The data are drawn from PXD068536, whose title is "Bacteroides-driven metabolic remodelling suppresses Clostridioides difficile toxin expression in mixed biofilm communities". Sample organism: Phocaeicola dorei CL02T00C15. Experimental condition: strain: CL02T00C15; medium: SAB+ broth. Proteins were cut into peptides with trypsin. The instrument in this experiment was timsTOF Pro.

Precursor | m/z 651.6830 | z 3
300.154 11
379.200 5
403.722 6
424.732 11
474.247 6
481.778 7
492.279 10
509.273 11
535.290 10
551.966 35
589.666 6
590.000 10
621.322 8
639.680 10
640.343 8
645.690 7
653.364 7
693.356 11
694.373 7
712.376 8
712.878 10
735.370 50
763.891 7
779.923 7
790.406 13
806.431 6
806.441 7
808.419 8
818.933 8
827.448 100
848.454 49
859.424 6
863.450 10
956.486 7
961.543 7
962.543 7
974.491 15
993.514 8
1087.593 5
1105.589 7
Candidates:
  EGIPAKPDPSIINEIMTK (probable, 90%)
Molecular formula: C86H145N21O28S | Monoisotopic mass: 1952.0289 Da | Intensity explained: 67% | Backbone bonds with an ion: 8 of 17 | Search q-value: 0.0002 | Precursor neutral mass: 1952.027 Da | Order not shown by the fragments: E1-I3, P4-D8, P9-S10, M16-K18
Peak labels:
300.154 11 b3
379.200 5 y3
403.722 6 n/a
424.732 11 y7(2+)
474.247 6 n/a
481.778 7 n/a
492.279 10 y4
509.273 11 PAKPD internal
535.290 10 n/a
551.966 35 y15(3+)
589.666 6 n/a
590.000 10 n/a
621.322 8 y5
639.680 10 n/a
640.343 8 n/a
645.690 7 n/a
653.364 7 n/a
693.356 11 n/a
694.373 7 n/a
712.376 8 n/a
712.878 10 n/a
735.370 50 y6
763.891 7 n/a
779.923 7 n/a
790.406 13 b8-H2O
806.431 6 n/a
806.441 7 n/a
808.419 8 b8
818.933 8 y15-NH3(2+)
827.448 100 y15(2+)
848.454 49 y7
859.424 6 n/a
863.450 10 n/a
956.486 7 n/a
961.543 7 y8
962.543 7 y8 isotope
974.491 15 b10-H2O
993.514 8 n/a
1087.593 5 n/a
1105.589 7 b11